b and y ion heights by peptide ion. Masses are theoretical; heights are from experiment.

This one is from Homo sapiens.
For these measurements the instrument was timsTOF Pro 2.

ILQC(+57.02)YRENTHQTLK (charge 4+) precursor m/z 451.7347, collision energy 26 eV
361.245 = 545 [y3],
489.303 = 353 [y4],
626.362 = 564 [y5],
645.333 = 1000 [y10++],
725.349 = 699 [y11++],
727.410 = 481 [y6],
772.867 = 660 [b12++],
789.378 = 750 [y12++],
970.495 = 410 [y8]

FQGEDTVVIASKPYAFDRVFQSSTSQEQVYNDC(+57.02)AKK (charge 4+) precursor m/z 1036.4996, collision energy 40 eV
462.198 = 1000 [b4],
563.271 = 497 [y9++],
735.345 = 533 [y6],
777.341 = 329 [b7],
876.410 = 192 [b8],
898.409 = 401 [y7],
1060.531 = 335 [b10],
1275.658 = 317 [b12],
1434.667 = 287 [y24++]

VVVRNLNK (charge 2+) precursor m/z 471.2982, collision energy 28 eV
261.156 = 789 [y2],
454.314 = 295 [b4],
488.283 = 519 [y4],
568.357 = 526 [b5],
644.384 = 789 [y5],
681.441 = 359 [b6],
743.452 = 1000 [y6],
795.484 = 577 [b7],
842.521 = 654 [y7]

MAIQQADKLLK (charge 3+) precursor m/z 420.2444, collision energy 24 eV
260.197 = 891 [y2],
501.376 = 555 [y4],
528.824 = 982 [y9++],
564.343 = 1000 [y10++],
616.403 = 491 [y5],
643.323 = 491 [b6],
687.440 = 964 [y6],
758.350 = 464 [b7],
815.499 = 582 [y7],
943.557 = 682 [y8]

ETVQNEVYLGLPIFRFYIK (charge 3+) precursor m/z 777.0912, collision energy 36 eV
363.719 = 107 [y5++],
458.225 = 631 [b4],
542.321 = 889 [y8++],
570.329 = 172 [y4],
572.267 = 188 [b5],
598.863 = 549 [y9++],
627.374 = 447 [y10++],
683.916 = 463 [y11++],
701.310 = 213 [b6],
726.430 = 127 [y5],
765.448 = 529 [y12++],
800.378 = 262 [b7],
814.982 = 570 [y13++],
873.498 = 361 [y6],
879.503 = 729 [y14++],
936.525 = 524 [y15++],
986.582 = 107 [y7],
1000.554 = 1000 [y16++],
1035.538 = 279 [b17++],
1050.088 = 238 [y17++],
1076.526 = 197 [b9],
1083.635 = 484 [y8],
1092.080 = 184 [b18++],
1100.612 = 406 [y18++],
1133.547 = 336 [b10],
1196.719 = 201 [y9],
1253.740 = 496 [y10],
1366.825 = 115 [y11],
1529.888 = 74 [y12]

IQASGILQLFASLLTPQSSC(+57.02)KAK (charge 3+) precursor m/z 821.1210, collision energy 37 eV
400.219 = 682 [b4],
453.229 = 811 [y8++],
924.551 = 705 [b9],
946.519 = 712 [y17++],
1006.499 = 394 [y9],
1031.572 = 727 [y19++],
1071.620 = 515 [b10],
1075.088 = 1000 [y20++],
1110.606 = 583 [y21++],
1119.583 = 545 [y10],
1229.689 = 568 [b12],
1650.888 = 258 [y15]

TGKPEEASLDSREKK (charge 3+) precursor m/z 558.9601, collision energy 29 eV
324.195 = 1000 [y5++],
517.285 = 611 [y9++],
642.309 = 833 [b6],
694.854 = 730 [y12++],
758.902 = 619 [y13++],
762.410 = 452 [y6],
800.378 = 254 [b8],
875.495 = 920 [y7],
1028.490 = 357 [b10],
1162.606 = 817 [y10]